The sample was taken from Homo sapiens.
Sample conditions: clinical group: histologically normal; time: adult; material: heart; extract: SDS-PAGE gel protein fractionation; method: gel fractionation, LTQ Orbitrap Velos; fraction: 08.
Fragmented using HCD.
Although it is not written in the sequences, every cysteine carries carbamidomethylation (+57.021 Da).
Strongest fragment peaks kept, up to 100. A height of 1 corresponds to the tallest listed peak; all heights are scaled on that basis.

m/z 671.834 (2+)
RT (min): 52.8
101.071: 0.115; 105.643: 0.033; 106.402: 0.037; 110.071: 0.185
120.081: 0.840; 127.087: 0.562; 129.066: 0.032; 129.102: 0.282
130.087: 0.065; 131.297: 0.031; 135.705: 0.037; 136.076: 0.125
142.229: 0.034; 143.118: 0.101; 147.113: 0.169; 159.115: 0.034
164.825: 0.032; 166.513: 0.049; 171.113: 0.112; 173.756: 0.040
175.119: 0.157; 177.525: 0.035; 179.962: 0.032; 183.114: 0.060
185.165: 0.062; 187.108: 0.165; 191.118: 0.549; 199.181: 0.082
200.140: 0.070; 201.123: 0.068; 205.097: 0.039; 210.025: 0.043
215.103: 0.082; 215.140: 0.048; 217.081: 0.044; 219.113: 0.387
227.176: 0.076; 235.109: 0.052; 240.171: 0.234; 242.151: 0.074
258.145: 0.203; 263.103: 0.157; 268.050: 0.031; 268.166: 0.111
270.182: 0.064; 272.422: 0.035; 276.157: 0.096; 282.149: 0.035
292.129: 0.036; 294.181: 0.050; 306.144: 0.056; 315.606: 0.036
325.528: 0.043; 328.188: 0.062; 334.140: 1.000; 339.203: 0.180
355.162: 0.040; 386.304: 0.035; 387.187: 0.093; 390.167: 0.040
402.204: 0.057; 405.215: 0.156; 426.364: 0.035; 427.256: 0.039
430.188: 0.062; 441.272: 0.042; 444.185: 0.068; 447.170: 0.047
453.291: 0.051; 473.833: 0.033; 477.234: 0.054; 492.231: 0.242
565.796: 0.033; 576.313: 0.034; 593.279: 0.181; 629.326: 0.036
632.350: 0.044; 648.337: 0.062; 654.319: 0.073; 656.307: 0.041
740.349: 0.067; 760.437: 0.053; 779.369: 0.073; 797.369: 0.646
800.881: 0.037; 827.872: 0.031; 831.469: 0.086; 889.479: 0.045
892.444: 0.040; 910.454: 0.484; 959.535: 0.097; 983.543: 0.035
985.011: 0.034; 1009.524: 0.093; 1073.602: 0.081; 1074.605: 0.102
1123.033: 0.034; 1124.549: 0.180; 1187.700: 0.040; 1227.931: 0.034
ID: AFDVLGFTSEEK 0.99
Modifications: none
Calculated mass: 1341.6452 Da
Share of listed intensity explained: 58%
Backbone bonds with an ion: 9 of 11
Measured neutral mass: 1341.653 Da
Order not shown by the fragments: A1-F2, S9-E10
Matched peaks:
120.081 imm. F
129.102 y1-18
130.087 y1-17
143.118 LG-28 internal
147.113 y1
171.113 LG internal
187.108 DV-28 internal
191.118 a2
205.097 GF internal
215.103 DV internal
217.081 SE internal
219.113 b2
235.109 FD-28 internal
258.145 y2-18
263.103 FD internal
270.182 VLG internal
276.157 y2
306.144 a3
328.188 DVL internal
334.140 b3
387.187 y3-18
447.170 TSEE internal
492.231 y4
593.279 y5
740.349 y6
797.369 y7
892.444 y8-18
910.454 y8
1009.524 y9
1124.549 y10